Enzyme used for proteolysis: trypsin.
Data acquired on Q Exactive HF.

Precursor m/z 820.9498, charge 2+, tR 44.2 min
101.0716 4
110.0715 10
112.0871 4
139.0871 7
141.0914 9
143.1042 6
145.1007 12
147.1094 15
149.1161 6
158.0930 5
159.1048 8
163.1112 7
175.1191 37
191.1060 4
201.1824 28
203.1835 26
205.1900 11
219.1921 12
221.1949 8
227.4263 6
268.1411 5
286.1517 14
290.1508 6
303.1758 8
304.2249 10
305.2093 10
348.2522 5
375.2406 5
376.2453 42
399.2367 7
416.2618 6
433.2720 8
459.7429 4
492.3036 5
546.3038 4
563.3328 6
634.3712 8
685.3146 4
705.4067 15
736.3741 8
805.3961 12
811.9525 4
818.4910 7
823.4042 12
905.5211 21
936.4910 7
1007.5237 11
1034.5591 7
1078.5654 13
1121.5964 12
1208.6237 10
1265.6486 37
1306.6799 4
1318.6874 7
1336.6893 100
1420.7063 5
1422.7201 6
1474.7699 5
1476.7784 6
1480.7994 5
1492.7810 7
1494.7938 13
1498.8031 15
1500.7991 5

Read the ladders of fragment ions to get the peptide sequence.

For precursor m/z 820.9498 and charge 2+: neutral mass 1639.885 Da.

Here is the y series, read from the C-terminus and starting from water plus a proton (19.018):
y1 175.1191: +156.1013 = R
y2 303.1758: +128.0567 = Q
y3 416.2618: +113.0860 = L/I
y4 563.3328: +147.0710 = F
y5 634.3712: +71.0384 = A
y6 705.4067: +71.0355 = A
y7 818.4910: +113.0843 = L/I
y8 905.5211: +87.0301 = S
y9 1034.5591: +129.0380 = E
y10 1121.5964: +87.0373 = S
y11 1208.6237: +87.0273 = S
y12 1265.6486: +57.0249 = G
From the end of the y ladder to the whole peptide (MH+): 375.24 = A with the terminal +304.21

b ions read from the N-terminal end; the starting point is a proton (1.007):
b1 376.2453: +375.2380 = A with the terminal +304.21
b2 433.2720: +57.0267 = G
b ion 736.3741: +303.1021 = a stretch of undetermined residues
b ion 823.4042: +87.0301 = S
b ion 936.4910: +113.0868 = L/I
b ion 1007.5237: +71.0327 = A
b ion 1078.5654: +71.0417 = A

The spectrum matches [iTRAQ8plex]-AGSSESIAAFIQR, whose calculated mass is 1639.884 Da. The masses do not tell L from I, so that choice is not read from the ladders.

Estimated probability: 0.99
Peaks accounted for: 175.12 y1; 303.18 y2; 416.26 y3; 563.33 y4; 634.37 y5; 705.41 y6; 818.49 y7; 905.52 y8; 1034.56 y9; 1121.60 y10; 1208.62 y11; 1265.65 y12; 376.25 b1; 433.27 b2; 736.37 b5; 823.40 b6; 936.49 b7; 1007.52 b8; 1078.57 b9; 158.09 y1-17; 286.15 y2-17; 399.24 y3-17; 546.30 y4-17; 805.40 b6-18; 348.25 a1; 492.30 a3; 811.95 precursor-18^2; 290.15 int. AAF; 101.07 Q immonium; 112.09 R-17 immonium